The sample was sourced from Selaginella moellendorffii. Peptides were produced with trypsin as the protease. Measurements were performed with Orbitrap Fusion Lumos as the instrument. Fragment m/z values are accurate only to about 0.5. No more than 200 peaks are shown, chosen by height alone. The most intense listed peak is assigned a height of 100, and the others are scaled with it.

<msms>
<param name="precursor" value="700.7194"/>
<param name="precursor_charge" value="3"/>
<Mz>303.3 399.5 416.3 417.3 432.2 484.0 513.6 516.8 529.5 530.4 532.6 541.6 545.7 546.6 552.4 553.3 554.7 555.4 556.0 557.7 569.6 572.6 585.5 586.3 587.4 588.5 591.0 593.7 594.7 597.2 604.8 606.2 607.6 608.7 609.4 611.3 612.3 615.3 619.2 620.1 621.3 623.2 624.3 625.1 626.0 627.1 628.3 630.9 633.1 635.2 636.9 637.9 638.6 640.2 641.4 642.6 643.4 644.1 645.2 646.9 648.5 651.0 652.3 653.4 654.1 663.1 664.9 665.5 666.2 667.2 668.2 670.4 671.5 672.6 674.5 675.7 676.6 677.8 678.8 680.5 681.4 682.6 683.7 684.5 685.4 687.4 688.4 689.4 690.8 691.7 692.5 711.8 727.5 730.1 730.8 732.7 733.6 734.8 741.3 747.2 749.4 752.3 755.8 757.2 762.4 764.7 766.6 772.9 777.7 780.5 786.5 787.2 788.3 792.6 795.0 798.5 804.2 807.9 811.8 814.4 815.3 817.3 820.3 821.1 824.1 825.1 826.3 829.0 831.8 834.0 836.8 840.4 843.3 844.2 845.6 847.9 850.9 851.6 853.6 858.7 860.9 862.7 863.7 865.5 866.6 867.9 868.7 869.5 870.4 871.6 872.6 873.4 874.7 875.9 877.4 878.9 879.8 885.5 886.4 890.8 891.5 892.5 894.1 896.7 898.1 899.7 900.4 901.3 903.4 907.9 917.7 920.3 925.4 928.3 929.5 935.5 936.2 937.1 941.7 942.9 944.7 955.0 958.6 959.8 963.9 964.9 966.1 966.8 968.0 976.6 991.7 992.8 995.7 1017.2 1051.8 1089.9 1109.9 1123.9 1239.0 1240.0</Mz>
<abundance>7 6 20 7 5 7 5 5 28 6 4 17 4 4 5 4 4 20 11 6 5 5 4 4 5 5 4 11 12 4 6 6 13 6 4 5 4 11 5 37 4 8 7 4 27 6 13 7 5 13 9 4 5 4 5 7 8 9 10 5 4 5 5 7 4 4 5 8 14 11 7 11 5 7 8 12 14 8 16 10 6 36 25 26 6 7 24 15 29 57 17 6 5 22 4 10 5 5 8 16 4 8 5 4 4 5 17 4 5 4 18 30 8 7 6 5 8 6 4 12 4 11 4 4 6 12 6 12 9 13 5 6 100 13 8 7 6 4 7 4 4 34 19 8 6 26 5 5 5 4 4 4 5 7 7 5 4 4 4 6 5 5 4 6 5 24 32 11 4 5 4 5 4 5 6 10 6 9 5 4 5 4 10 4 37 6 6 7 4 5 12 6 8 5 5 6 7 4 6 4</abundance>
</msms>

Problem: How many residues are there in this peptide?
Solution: 18 residues long.

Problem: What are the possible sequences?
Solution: {"ALRPSQLEDVEYGLLLQR": 0.99}

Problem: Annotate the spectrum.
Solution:
- 303.3: y2
- 416.3: y3
- 417.3: y3 isotope
- 529.5: y4
- 530.4: y4 isotope
- 555.4: b10(2+)
- 620.1: b11(2+)
- 642.6: y5
- 682.6: y6-NH3
- 730.1: b13(2+)
- 766.6: b7
- 786.5: b14(2+)
- 843.3: b15(2+)
- 845.6: y7-NH3
- 862.7: y7
- 863.7: y7 isotope
- 899.7: b16(2+)
- 958.6: y16(2+)
- 963.9: b17(2+)
- 991.7: y8
- 992.8: y8 isotope

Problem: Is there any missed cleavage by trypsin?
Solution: Missed cleavages: none.

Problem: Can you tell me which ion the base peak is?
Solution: m/z 843.3, ion b15(2+), the first 15 residues (ALRPSQLEDVEYGLL), charge 2+.

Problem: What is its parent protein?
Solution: Alpha-mannosidase (SELMODRAFT_116442, D8SH82), residues 980 to 997; number of other genes with the same peptide: 1.